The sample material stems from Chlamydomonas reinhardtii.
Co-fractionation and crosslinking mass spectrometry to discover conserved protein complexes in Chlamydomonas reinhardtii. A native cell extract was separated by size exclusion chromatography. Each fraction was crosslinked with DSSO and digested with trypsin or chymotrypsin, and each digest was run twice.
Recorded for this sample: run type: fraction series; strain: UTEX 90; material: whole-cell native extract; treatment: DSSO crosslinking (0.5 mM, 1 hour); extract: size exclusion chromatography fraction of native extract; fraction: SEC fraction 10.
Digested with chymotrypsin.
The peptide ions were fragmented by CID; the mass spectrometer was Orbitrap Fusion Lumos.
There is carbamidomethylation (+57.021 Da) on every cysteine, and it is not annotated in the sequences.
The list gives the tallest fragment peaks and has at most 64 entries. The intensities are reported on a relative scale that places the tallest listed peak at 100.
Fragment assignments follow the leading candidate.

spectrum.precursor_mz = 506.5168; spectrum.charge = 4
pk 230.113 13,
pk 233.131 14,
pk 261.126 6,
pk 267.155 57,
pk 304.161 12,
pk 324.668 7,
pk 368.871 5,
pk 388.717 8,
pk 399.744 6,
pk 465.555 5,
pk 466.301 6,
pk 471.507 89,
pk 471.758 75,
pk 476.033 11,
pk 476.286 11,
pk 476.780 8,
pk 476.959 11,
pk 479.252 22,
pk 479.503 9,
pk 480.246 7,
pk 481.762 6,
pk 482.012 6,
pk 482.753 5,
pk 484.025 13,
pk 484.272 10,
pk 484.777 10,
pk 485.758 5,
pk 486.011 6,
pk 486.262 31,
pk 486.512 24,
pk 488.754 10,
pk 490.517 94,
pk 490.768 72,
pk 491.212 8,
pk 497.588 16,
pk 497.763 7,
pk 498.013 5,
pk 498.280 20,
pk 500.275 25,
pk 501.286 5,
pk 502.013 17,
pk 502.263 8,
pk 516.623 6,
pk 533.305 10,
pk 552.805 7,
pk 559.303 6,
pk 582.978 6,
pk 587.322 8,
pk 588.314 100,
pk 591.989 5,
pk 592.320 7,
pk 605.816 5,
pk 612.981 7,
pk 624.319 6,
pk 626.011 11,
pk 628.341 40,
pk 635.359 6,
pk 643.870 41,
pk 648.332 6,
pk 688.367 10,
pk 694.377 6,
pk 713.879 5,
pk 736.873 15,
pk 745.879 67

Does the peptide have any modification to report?
Yes, the peptide is modified: oxidation on M1.

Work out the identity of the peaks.
304.16	y(2)
533.31	y(4)
267.16	y(4)++
648.33	y(5)
324.67	y(5)++
388.72	y(6)++
488.75	y(8)++
552.81	y(9)++
368.87	y(9)+++
559.30	y(15)+++
588.31	y(16)+++
626.01	y(17)+++
261.13	b(2)
624.32	b(12)++
688.37	b(13)++
745.88	b(14)++
497.59	b(14)+++
480.25	y(8)-NH3++
736.87	b(14)-H2O++
233.13	a(2)
490.52	precursor-CH4SO++++
502.01	precursor-H2O++++
502.26	precursor-NH3++++
490.77	precursor-CH4SO++++ 13C

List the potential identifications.
- M[Oxidation]ISEKSAGVKAEKDTKER [0.99]

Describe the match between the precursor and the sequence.
Calculated m/z 506.5177 implies an error of -1.7 ppm.

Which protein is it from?
Uncharacterized protein (CHLRE_13g568900v5, A8HS59), residues 151 to 168.

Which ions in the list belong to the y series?
y2, y4, y5, y6, y8, y9, y15, y16 and y17.